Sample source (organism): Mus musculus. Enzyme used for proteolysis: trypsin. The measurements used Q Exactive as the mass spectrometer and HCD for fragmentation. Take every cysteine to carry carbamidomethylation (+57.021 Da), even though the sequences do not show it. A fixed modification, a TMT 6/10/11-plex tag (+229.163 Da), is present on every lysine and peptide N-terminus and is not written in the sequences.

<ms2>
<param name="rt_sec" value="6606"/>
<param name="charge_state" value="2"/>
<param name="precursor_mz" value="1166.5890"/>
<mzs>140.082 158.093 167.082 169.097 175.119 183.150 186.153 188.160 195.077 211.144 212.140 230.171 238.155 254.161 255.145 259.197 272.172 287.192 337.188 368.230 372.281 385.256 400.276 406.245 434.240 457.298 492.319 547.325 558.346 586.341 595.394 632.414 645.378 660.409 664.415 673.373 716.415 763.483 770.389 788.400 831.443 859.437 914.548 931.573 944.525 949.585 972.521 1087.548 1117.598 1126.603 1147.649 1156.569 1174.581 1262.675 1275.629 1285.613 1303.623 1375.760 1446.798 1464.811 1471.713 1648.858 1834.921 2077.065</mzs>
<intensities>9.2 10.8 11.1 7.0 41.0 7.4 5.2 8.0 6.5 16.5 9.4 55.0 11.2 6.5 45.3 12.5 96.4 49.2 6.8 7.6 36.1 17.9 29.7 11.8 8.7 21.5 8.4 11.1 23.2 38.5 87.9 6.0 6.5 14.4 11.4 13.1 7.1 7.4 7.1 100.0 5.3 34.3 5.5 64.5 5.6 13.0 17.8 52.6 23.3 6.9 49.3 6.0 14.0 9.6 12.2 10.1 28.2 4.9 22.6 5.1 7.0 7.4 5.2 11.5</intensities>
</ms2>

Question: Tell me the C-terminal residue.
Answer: It is arginine (R).

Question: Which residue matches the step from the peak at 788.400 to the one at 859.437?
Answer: Spacing 71.037 -> alanine (A), residue mass 71.037.

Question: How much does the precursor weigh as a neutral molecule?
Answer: 2331.163 Da, obtained as 2 × (m/z − 1.00728).

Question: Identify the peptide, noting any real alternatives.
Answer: GLGESDALDSEPAVS(+79.97)PLLPR
Match probability: 99%
Alternative assignments: none close

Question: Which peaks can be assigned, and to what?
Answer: 158.093: y1-NH3, 169.097: int(PA), 175.119: y1, 183.150: int(PL-CO), 211.144: int(PL), 230.171: cleaved tag, 254.161: y2-H2O, 255.145: y2-NH3, 259.197: a1, 272.172: y2, 287.192: b1, 368.230: y3-NH3, 372.281: a2, 385.256: y3, 400.276: b2, 457.298: b3, 558.346: a4, 586.341: b4, 595.394: y5, 645.378: a5, 664.415: y6-H3PO4, 673.373: b5, 763.483: y7-H3PO4, 770.389: b6-H2O, 788.400: b6, 831.443: a7, 859.437: b7, 931.573: y9-H3PO4, 944.525: a8, 972.521: b8, 1087.548: b9, 1117.598: p-H3PO4(2+), 1147.649: y11-H3PO4, 1156.569: b10-H2O, 1174.581: b10, 1262.675: y12-H3PO4, 1275.629: a11, 1285.613: b11-H2O, 1303.623: b11, 1375.760: y13-H3PO4, 1446.798: y14-H3PO4, 1471.713: b13, 1648.858: y16-H3PO4, 1834.921: y18-H3PO4

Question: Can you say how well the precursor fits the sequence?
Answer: The mass error is +3.1 ppm, as the calculated m/z is 1166.5854.